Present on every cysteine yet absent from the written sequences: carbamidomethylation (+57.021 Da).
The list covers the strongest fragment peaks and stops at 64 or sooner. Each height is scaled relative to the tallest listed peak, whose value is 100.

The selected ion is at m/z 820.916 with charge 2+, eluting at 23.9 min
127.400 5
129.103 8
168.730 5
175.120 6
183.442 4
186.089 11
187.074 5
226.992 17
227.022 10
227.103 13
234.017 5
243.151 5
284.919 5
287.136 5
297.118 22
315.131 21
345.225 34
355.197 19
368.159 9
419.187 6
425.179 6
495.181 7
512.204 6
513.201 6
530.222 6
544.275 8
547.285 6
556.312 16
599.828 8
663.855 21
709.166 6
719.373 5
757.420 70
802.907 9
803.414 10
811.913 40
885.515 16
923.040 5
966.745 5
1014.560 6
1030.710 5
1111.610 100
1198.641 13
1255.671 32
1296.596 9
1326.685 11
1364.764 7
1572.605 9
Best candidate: EGQAGSPEKPLSDLGR
Match probability: 0.99
PTMs: none; Elemental formula: C68H113N21O26; Monoisotopic mass: 1639.8166 Da; Explained intensity: 79%; Bonds covered: 11 of 15; Measured neutral mass: 1639.817 Da; Order not fixed by the main ion series: E1-G2, P10-L11, S12-D13, L14-G15
Peak labels: 1111.61 is y10+, 757.42 is y7+, 811.91 is p-H2O++, 345.23 is y3+, 1255.67 is y12+, 297.12 is b3-H2O+, 663.86 is y13++, 315.13 is b3+, 355.20 is PEK internal, 885.52 is y8+, 556.31 is y10++, 1198.64 is y11+, 227.10 is PE internal, 1326.69 is y13+, 186.09 is GQ internal, 368.16 is b4-H2O+, 1296.60 is b13+, 599.83 is y11++, 175.12 is y1+, 547.29 is y5+, 512.20 is b6-H2O+, 425.18 is b5-H2O+, 1014.56 is y9+, 513.20 is b6-NH3+, 530.22 is b6+, 187.07 is b2+, 719.37 is y14-NH3++, 287.14 is a3+

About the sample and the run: The sample originates from Homo sapiens. Protease: trypsin. Data were collected with HCD fragmentation on Orbitrap Exploris 480.